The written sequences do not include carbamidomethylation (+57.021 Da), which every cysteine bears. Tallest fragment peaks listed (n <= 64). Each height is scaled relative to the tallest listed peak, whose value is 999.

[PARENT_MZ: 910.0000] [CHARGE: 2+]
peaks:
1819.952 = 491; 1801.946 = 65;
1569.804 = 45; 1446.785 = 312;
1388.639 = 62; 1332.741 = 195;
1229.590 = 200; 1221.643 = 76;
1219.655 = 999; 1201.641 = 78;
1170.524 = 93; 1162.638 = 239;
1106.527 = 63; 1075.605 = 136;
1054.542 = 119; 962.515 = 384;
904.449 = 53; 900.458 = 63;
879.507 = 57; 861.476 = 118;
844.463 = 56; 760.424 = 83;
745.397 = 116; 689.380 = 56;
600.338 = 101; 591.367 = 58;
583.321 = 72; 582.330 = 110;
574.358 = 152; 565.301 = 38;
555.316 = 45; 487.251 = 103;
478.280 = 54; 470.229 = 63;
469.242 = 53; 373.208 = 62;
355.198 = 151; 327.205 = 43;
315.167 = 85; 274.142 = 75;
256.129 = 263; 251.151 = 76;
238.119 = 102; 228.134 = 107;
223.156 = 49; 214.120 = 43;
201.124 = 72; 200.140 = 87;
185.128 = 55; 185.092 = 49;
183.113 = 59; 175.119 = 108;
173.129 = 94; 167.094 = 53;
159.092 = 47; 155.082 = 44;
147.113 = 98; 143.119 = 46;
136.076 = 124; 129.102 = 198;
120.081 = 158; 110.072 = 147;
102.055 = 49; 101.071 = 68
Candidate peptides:
- ATTVNIGSITTADGSALVK, probability 0.90
Chemical formula: C77H135N21O29
Calculated monoisotopic mass: 1817.9735 Da
Bond coverage: 12 of 18
Protein's organism: Gallus gallus
Neutral mass: 1817.985 Da
Order not shown by the fragments: A1-T3, G14-V18
Marked peaks:
ion	m/z
y1-H2O	129.102
y1	147.113
b2-H2O	155.082
internal-TV-CO	173.129
internal-TV-H2O	183.113
internal-AL	185.128
internal-NI-CO	200.140
internal-TV	201.124
internal-VN	214.120
internal-NI	228.134
b3-H2O	256.129
b3	274.142
internal-TVN	315.167
internal-VNI	327.205
b4-H2O	355.198
b4	373.208
b5-H2O	469.242
b5-NH3	470.229
b5	487.251
y6	574.358
b6-H2O	582.330
b6	600.338
y7	689.380
y8	760.424
y9	861.476
y10	962.515
y11	1075.605
y12	1162.638
y13-H2O	1201.641
y13	1219.655
y14	1332.741
y15	1446.785

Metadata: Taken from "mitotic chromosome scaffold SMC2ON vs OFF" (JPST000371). Organism: Gallus gallus. Sample details: material: mitotic chromosome scaffold; silac mix: SMC2 on versus SMC2 off. Enzymatic digestion was performed using trypsin. Run on LTQ Orbitrap Velos.